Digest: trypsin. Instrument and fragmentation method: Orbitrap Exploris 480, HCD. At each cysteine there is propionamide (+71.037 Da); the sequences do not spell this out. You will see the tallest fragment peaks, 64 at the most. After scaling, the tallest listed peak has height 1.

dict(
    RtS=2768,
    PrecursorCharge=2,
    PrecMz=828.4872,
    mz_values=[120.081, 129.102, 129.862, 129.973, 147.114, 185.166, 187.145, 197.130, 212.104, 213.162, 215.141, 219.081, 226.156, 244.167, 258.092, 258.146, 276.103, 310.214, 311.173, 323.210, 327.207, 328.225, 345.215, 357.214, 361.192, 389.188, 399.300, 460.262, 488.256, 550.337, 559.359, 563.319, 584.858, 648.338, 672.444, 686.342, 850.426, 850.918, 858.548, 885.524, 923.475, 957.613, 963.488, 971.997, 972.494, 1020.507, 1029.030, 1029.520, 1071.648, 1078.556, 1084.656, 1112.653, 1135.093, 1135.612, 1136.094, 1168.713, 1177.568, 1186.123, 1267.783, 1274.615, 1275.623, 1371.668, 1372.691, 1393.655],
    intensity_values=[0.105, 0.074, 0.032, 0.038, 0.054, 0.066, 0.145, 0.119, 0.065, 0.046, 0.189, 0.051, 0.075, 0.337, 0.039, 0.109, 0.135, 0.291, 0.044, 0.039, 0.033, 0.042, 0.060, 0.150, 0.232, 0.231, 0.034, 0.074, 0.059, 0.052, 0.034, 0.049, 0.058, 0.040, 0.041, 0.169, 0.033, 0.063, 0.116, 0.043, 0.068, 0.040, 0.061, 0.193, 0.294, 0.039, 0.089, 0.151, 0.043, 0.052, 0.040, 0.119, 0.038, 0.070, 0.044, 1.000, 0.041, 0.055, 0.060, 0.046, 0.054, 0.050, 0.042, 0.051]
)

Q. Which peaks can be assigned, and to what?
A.
559.359 y(5)
672.444 y(6)
858.548 y(8)
957.613 y(9)
1071.648 y(10)
1168.713 y(11)
584.858 y(11)++
1267.783 y(12)
219.081 b(2)
276.103 b(3)
389.188 b(4)
488.256 b(5)
258.092 b(3)-H2O
361.192 a(4)
460.262 a(5)
258.146 internal-SGL
310.214 internal-LVP
311.173 internal-VPN
357.214 internal-SGLV

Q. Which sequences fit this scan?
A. MSGLVPNVSVIVATIR, probability 0.99